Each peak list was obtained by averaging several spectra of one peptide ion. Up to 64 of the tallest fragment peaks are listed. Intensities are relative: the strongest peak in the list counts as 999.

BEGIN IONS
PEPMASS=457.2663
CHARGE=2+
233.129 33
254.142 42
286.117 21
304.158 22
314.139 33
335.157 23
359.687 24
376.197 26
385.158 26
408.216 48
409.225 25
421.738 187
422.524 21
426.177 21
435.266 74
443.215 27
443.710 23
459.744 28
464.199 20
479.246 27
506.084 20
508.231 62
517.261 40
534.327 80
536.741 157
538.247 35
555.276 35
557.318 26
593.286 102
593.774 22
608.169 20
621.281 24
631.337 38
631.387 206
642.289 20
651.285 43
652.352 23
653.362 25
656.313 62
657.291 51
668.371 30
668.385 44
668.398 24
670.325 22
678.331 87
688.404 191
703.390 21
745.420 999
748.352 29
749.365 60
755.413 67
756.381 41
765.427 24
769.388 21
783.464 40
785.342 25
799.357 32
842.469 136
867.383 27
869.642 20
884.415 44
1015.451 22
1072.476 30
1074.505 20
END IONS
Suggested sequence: APGGPVFLR (99%)
Mods: none; Monoisotopic mass: 912.5181 Da; Bonds covered: 6 of 8; Order not fixed by the main ion series: F7-R9
Fragment ions: 435.266: y_3+, 534.327: y_4+, 631.387: y_5+, 688.404: y_6+, 745.420: y_7+, 842.469: y_8+, 421.738: y_8++, 479.246: b_6+, 254.142: int GPV, 408.216: int PGGPV, 555.276: int PGGPVF, 409.225: int PGGPV isotope

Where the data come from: The sample was sourced from Zea mays. The data were collected using CID fragmentation.